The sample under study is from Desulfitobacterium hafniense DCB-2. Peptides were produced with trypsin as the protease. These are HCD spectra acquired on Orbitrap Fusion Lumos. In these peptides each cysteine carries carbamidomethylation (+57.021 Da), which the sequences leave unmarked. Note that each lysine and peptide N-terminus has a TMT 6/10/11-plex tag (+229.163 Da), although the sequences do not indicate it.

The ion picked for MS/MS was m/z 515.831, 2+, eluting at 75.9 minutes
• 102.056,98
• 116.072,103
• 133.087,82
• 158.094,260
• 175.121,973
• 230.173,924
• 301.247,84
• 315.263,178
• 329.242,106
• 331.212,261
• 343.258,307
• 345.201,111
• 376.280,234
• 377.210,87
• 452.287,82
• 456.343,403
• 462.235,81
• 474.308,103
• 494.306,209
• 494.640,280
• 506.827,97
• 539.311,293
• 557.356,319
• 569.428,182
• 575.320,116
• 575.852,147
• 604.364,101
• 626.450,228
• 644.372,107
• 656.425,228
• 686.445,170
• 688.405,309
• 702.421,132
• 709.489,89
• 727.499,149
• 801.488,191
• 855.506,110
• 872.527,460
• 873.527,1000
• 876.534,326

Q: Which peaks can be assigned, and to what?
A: 175.121 y1 +R | 462.235 y4 +GTE | 575.320 y5 +I | 688.405 y6 +L | 343.258 b1 +I | 456.343 b2 +L | 569.428 b3 +I | 626.450 b4 +G | 727.499 b5 +T | 158.094 y1-NH3 | 709.489 b5-H2O | 315.263 a1 | 506.827 p-H2O²⁺ | 102.056 E immonium | 230.173 whole tag

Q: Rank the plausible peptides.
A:
- ILIGTER (firm, 99%)